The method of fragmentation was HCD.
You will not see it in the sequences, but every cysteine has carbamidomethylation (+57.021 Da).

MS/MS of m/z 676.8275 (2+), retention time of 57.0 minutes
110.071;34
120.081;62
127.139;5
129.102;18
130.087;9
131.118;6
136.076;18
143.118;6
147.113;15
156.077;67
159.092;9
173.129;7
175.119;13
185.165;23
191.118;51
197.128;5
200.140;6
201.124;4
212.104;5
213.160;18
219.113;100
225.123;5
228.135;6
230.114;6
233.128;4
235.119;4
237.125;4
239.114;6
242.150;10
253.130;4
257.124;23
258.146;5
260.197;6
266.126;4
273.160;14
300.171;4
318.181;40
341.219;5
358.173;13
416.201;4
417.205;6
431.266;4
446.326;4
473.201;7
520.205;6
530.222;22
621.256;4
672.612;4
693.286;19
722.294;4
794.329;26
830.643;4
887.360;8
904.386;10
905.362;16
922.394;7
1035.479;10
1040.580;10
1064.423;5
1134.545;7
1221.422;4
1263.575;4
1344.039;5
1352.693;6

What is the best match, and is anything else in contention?
FAVLQTYGDTTH
Probability correct: 99%

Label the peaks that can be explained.
156.077 (y1), 257.124 (y2), 358.173 (y3), 473.201 (y4), 530.222 (y5), 693.286 (y6), 794.329 (y7), 922.394 (y8), 1035.479 (y9), 1134.545 (y10), 219.113 (b2), 318.181 (b3), 431.266 (b4), 239.114 (y2-H2O), 904.386 (y8-H2O), 905.362 (y8-NH3), 300.171 (b3-H2O), 191.118 (a2), 185.165 (int. VL-CO), 212.104 (int. QT-H2O), 213.160 (int. VL), 230.114 (int. QT), 242.150 (int. LQ), 341.219 (int. VLQ), 110.071 (immonium H), 120.081 (immonium F), 136.076 (immonium Y)

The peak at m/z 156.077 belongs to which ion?
The ion observed at m/z 156.077 is y1. It represents the last residue (H), charge 1+.

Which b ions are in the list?
b2, b3 and b4.